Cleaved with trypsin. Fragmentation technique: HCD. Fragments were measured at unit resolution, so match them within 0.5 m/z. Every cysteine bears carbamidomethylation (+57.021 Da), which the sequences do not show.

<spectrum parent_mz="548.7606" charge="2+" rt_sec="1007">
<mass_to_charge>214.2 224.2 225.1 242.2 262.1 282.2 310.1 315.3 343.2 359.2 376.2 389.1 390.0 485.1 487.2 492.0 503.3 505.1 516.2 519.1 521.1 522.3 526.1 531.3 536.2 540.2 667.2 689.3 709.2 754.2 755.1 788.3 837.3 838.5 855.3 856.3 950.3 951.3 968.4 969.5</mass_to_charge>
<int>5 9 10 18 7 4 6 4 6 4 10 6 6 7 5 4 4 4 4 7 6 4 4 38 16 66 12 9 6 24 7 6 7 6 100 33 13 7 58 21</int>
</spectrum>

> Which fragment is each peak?
262.1	y2 +DK
376.2	y3 +N
536.2	y4 +C
667.2	y5 +M
754.2	y6 +S
855.3	y7 +T
968.4	y8 +L
242.2	b2 +KL
343.2	b3 +T
950.3	b8
359.2	y3-NH3
519.1	y4-NH3
837.3	y7-H2O
224.2	b2-H2O
225.1	b2-NH3
214.2	a2
315.3	a3
540.2	prec-H2O^2
755.1	y6+i
856.3	y7+i
969.5	y8+i

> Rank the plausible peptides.
1) KLTSMCNDK, almost certain, 99%

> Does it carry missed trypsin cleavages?
missed=1; after K1.

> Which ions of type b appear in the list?
b2, b3 and b8.